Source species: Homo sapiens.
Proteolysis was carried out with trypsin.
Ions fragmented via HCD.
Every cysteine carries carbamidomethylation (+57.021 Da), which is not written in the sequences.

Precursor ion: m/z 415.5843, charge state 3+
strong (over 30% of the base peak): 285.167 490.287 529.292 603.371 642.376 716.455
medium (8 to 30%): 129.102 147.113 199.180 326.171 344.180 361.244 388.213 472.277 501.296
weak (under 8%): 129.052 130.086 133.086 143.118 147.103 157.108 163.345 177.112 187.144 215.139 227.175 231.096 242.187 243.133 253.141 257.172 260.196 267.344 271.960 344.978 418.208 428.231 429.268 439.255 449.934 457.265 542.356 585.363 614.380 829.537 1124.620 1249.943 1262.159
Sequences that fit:
- RQMLLLETLK, probability 99%
Chemical formula: C55H101N15O15S
Taxon: Homo sapiens
Neutral mass: 1243.731 Da
Order taken from the database: R1-Q2
Fragment ions: 147.113 (y1) | 260.196 (y2) | 361.244 (y3) | 490.287 (y4) | 603.371 (y5) | 716.455 (y6) | 829.537 (y7) | 285.167 (b2) | 529.292 (b4) | 642.376 (b5) | 129.102 (y1-H2O) | 130.086 (y1-NH3) | 242.187 (y2-H2O) | 472.277 (y4-H2O) | 585.363 (y5-H2O) | 257.172 (a2) | 388.213 (a3) | 501.296 (a4) | 614.380 (a5) | 187.144 (internal TL-CO) | 199.180 (internal LL-CO) | 215.139 (internal TL) | 227.175 (internal LL) | 231.096 (internal ET) | 243.133 (internal LE) | 326.171 (internal LET-H2O) | 344.180 (internal LET) | 457.265 (internal LLET)